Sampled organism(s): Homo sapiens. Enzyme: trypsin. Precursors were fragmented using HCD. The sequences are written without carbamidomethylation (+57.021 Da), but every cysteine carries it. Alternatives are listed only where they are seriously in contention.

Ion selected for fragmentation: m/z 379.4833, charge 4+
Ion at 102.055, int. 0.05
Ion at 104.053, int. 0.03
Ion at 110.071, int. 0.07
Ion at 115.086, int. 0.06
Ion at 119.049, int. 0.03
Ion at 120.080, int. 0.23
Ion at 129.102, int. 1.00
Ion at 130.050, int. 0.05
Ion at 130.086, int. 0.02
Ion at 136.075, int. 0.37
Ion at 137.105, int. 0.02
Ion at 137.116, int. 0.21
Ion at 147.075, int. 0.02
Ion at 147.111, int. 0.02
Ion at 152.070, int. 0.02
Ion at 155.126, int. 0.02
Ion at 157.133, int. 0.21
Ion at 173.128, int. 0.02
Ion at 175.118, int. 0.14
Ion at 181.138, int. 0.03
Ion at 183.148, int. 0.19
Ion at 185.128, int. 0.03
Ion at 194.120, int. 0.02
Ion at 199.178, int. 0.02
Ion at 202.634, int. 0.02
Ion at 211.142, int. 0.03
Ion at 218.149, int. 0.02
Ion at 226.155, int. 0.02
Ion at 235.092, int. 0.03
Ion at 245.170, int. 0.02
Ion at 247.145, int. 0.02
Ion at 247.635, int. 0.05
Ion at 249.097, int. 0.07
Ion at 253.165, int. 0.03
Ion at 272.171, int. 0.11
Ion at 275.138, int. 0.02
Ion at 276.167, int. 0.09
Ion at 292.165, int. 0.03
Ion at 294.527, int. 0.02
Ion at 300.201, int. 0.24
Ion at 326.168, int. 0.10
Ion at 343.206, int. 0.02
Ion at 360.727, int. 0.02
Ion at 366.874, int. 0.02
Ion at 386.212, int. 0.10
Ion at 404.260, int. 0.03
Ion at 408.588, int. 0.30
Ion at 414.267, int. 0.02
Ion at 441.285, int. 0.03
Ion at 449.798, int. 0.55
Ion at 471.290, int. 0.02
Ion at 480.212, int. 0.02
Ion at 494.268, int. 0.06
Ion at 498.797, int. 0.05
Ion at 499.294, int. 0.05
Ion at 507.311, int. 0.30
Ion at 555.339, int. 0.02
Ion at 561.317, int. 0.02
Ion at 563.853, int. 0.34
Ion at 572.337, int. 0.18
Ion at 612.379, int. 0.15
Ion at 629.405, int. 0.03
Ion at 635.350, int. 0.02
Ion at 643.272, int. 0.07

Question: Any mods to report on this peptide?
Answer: No, none to report.

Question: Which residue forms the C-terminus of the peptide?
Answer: Arginine, symbol R.

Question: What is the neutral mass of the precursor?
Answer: (m/z − 1.00728) × 4 = 1513.904 Da.

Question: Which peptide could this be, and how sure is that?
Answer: YKPLDLRPKKTR
Match confidence: secure, 99%

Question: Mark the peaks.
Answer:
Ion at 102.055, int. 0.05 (?)
Ion at 104.053, int. 0.03 (?)
Ion at 110.071, int. 0.07 (?)
Ion at 115.086, int. 0.06 (?)
Ion at 119.049, int. 0.03 (?)
Ion at 120.080, int. 0.23 (?)
Ion at 129.102, int. 1.00 (?)
Ion at 130.050, int. 0.05 (?)
Ion at 130.086, int. 0.02 (?)
Ion at 136.075, int. 0.37 (imm(Y))
Ion at 137.105, int. 0.02 (?)
Ion at 137.116, int. 0.21 (?)
Ion at 147.075, int. 0.02 (?)
Ion at 147.111, int. 0.02 (?)
Ion at 152.070, int. 0.02 (?)
Ion at 155.126, int. 0.02 (?)
Ion at 157.133, int. 0.21 (?)
Ion at 173.128, int. 0.02 (?)
Ion at 175.118, int. 0.14 (y(1))
Ion at 181.138, int. 0.03 (?)
Ion at 183.148, int. 0.19 (internal-PL-CO)
Ion at 185.128, int. 0.03 (?)
Ion at 194.120, int. 0.02 (y(3)-NH3 2+)
Ion at 199.178, int. 0.02 (?)
Ion at 202.634, int. 0.02 (y(3) 2+)
Ion at 211.142, int. 0.03 (internal-PL)
Ion at 218.149, int. 0.02 (?)
Ion at 226.155, int. 0.02 (internal-KP)
Ion at 235.092, int. 0.03 (?)
Ion at 245.170, int. 0.02 (?)
Ion at 247.145, int. 0.02 (?)
Ion at 247.635, int. 0.05 (?)
Ion at 249.097, int. 0.07 (?)
Ion at 253.165, int. 0.03 (?)
Ion at 272.171, int. 0.11 (?)
Ion at 275.138, int. 0.02 (b(2)-NH3)
Ion at 276.167, int. 0.09 (y(2))
Ion at 292.165, int. 0.03 (b(2))
Ion at 294.527, int. 0.02 (?)
Ion at 300.201, int. 0.24 (y(7) 3+)
Ion at 326.168, int. 0.10 (internal-PLD)
Ion at 343.206, int. 0.02 (?)
Ion at 360.727, int. 0.02 (?)
Ion at 366.874, int. 0.02 (?)
Ion at 386.212, int. 0.10 (?)
Ion at 404.260, int. 0.03 (y(3))
Ion at 408.588, int. 0.30 (y(10) 3+)
Ion at 414.267, int. 0.02 (?)
Ion at 441.285, int. 0.03 (y(7)-NH3 2+)
Ion at 449.798, int. 0.55 (y(7) 2+)
Ion at 471.290, int. 0.02 (?)
Ion at 480.212, int. 0.02 (?)
Ion at 494.268, int. 0.06 (?)
Ion at 498.797, int. 0.05 (y(8)-NH3 2+)
Ion at 499.294, int. 0.05 (y(8)-NH3 2+ isotope)
Ion at 507.311, int. 0.30 (y(8) 2+)
Ion at 555.339, int. 0.02 (y(9)-NH3 2+)
Ion at 561.317, int. 0.02 (?)
Ion at 563.853, int. 0.34 (y(9) 2+)
Ion at 572.337, int. 0.18 (?)
Ion at 612.379, int. 0.15 (y(10) 2+)
Ion at 629.405, int. 0.03 (y(5))
Ion at 635.350, int. 0.02 (?)
Ion at 643.272, int. 0.07 (?)

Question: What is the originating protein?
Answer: Large ribosomal subunit protein uL29 (RPL35, P42766), residues 78 to 89.

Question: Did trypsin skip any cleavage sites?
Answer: 2: after K9 and K10.

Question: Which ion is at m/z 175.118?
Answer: At m/z 175.118 the ion is y(1), which denotes the last residue (R), charge 1+.

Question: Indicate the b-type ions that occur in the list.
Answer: b2.